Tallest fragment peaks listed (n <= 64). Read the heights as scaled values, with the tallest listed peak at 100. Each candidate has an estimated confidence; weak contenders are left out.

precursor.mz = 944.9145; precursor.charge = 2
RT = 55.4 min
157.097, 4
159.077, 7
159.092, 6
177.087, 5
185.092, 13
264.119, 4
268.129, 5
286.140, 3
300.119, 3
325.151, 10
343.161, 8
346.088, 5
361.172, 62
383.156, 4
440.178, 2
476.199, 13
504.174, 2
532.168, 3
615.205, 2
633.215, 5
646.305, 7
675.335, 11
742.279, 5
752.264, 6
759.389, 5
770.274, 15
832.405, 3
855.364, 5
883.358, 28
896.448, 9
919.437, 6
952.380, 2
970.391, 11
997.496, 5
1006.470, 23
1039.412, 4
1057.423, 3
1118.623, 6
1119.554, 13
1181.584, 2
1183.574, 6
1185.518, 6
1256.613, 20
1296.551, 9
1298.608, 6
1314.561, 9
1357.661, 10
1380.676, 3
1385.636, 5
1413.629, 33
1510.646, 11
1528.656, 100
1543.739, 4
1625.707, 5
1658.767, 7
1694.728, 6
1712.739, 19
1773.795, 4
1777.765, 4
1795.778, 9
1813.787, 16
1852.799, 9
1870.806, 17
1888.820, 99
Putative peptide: DDDWTHLSSKEVDPSTG
Confidence: 0.99
Formula: C79H117N21O33 | Calculated monoisotopic mass: 1887.8123 Da | Intensity explained: 86% | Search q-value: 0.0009 | Source protein: Sequestosome-1 (SQSTM1, Q13501) | Protein positions: 335-351 | Taxon: Homo sapiens
Fragment annotation: 177.087 (y2 +TG), 264.119 (y3 +S), 361.172 (y4 +P), 476.199 (y5 +D), 832.405 (y8 +KEV), 919.437 (y9 +S), 1006.470 (y10 +S), 1119.554 (y11 +L), 1256.613 (y12 +H), 1357.661 (y13 +T), 1543.739 (y14 +W), 1658.767 (y15 +D), 1773.795 (y16 +D), 346.088 (b3 +DDD), 532.168 (b4 +W), 633.215 (b5 +T), 770.274 (b6 +H), 883.358 (b7 +L), 970.391 (b8 +S), 1057.423 (b9 +S), 1185.518 (b10 +K), 1314.561 (b11 +E), 1413.629 (b12 +V), 1528.656 (b13 +D), 1625.707 (b14 +P), 1712.739 (b15 +S), 1813.787 (b16 +T), 159.077 (y2-H2O), 343.161 (y4-H2O), 615.205 (b5-H2O), 752.264 (b6-H2O), 952.380 (b8-H2O), 1039.412 (b9-H2O), 1296.551 (b11-H2O), 1510.646 (b13-H2O), 1694.728 (b15-H2O), 1795.778 (b16-H2O), 504.174 (a4), 742.279 (a6), 855.364 (a7), 1385.636 (a12), 1888.820 (precursor), 157.097 (PS-CO internal), 185.092 (PS internal), 268.129 (PST-H2O internal), 286.140 (PST internal), 300.119 (DPS internal), 159.092 (Imm-W)

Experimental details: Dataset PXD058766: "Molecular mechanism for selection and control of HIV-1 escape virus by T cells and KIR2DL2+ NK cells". The study's record names Homo sapiens and Human immunodeficiency virus 1. Sample conditions: strain: CD4.221-C*12:02; material: B lymphoblastoid cells; treatment: HIV-1 NL4-3 PolV472A infection; genotype: virus Pol V472A mutant; time: 3 days post infection; extract: HLA class I peptides (W6/32 immunoprecipitation); fraction: even fraction pool. Undigested sample; no protease applied. Mass spectrometer used: Q Exactive HF.